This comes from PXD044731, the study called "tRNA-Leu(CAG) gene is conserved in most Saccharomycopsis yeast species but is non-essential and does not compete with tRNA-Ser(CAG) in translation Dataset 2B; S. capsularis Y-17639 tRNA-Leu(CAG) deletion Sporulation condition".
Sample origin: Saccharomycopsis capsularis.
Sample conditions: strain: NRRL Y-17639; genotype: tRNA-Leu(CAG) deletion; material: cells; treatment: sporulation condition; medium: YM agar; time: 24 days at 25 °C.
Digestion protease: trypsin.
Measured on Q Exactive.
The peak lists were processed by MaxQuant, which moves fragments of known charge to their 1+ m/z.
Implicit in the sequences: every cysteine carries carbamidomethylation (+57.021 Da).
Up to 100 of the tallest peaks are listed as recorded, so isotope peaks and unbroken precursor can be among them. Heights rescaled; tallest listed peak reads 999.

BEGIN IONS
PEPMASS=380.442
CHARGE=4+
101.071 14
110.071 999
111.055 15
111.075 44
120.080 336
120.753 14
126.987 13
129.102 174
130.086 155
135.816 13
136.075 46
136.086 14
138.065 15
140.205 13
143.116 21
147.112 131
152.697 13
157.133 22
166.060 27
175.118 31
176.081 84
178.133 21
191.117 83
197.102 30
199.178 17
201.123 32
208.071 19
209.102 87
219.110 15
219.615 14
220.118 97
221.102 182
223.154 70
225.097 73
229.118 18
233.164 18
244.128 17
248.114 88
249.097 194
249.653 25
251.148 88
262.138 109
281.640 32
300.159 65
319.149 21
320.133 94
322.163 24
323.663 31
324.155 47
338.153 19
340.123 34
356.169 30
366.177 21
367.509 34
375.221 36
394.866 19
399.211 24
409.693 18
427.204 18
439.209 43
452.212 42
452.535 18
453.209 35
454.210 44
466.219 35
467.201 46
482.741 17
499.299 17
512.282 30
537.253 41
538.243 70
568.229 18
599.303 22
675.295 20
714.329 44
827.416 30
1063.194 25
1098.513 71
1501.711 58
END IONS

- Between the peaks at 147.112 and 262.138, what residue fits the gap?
  The step is 115.026; aspartate (D) has residue mass 115.027 and matches it.

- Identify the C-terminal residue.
  Lysine, symbol K.

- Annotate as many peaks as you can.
  y1 +K at 147.112 | y2 +D at 262.138 | y3 +L at 375.221 | y4 +H at 512.282 | y5 +S at 599.303 | y5²⁺ at 300.159 | y6 +D at 714.329 | y7 +I at 827.416 | y8²⁺ +H at 482.741 | y8³⁺ at 322.163 | y10³⁺ +FA at 394.866 | y1-H2O at 129.102 | y1-NH3 at 130.086 | y2-H2O at 244.128 | b2-H2O at 248.114 | b2-NH3 at 249.097 | b3-H2O at 319.149 | b3-NH3 at 320.133 | b4-H2O at 466.219 | b4-NH3 at 467.201 | b5-H2O at 537.253 | b5-NH3 at 538.243 | b6-NH3 at 675.295 | b6-NH3²⁺ at 338.153 | b8-NH3²⁺ at 452.212 | a1 at 101.071 | internal-AF-CO at 191.117 | internal-SH-CO at 197.102 | internal-ID-CO at 201.123 | internal-HA at 209.102 | internal-AF at 219.110 | internal-HI-CO at 223.154 | internal-SH at 225.097 | internal-ID at 229.118 | internal-HI at 251.148 | internal-DSH at 340.123 | internal-HAF at 356.169 | internal-HID at 366.177 | internal-HAFA at 427.204 | internal-HIDS at 453.209 | imm(H) at 110.071 | imm(F) at 120.080 | imm(H)+i at 111.075

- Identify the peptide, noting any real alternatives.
  QHAFAHIDSHLDK
Match probability: 0.99
Next best: none in contention

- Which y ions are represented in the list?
  y1, y2, y3, y4, y5, y6, y7, y8 and y10.

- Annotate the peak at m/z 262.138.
  At m/z 262.138 the ion is y2, which denotes the last 2 residues (DK), charge 1+.

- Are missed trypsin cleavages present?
  It has none.

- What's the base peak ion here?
  The m/z 110.071 peak is imm(H), meaning the immonium ion of histidine.